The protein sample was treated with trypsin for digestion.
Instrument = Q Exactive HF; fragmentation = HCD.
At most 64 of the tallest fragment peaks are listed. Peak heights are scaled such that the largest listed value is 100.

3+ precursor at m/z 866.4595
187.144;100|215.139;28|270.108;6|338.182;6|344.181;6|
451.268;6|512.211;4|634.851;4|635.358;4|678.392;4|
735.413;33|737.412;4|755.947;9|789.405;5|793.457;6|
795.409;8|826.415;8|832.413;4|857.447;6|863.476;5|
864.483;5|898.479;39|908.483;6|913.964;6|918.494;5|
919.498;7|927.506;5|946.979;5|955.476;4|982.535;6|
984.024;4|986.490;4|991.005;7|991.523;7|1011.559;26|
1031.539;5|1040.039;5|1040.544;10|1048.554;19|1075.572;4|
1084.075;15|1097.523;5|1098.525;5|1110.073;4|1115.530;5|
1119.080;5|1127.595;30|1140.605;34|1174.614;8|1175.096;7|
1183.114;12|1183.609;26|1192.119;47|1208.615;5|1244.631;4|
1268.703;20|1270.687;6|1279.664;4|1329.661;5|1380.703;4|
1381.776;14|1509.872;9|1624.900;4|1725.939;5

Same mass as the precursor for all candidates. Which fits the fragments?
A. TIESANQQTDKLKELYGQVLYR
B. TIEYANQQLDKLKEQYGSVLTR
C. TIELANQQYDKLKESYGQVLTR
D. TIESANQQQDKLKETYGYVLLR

Answer: A

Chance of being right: 0.99
Peak identities: a2 = 187.144, b2 = 215.139, y2 = 338.182, b3 = 344.181, y3 = 451.268, y10++ = 634.851, y10++ M+1 = 635.358, y5 = 678.392, y6 = 735.413, y14++ = 863.476, y7 = 898.479, y15-H2O++ = 918.494, y15++ = 927.506, y16-H2O++ = 982.535, y8 = 1011.559, y17-NH3++ = 1040.039, y17-NH3++ M+1 = 1040.544, y17++ = 1048.554, y18-NH3++ = 1075.572, y18++ = 1084.075, y19-NH3++ = 1119.080, y19++ = 1127.595, y9 = 1140.605, y20-H2O++ = 1183.114, y20-NH3++ = 1183.609, y20++ = 1192.119, y10 = 1268.703, b12 = 1329.661, y11 = 1381.776, y12 = 1509.872, y13 = 1624.900, y14 = 1725.939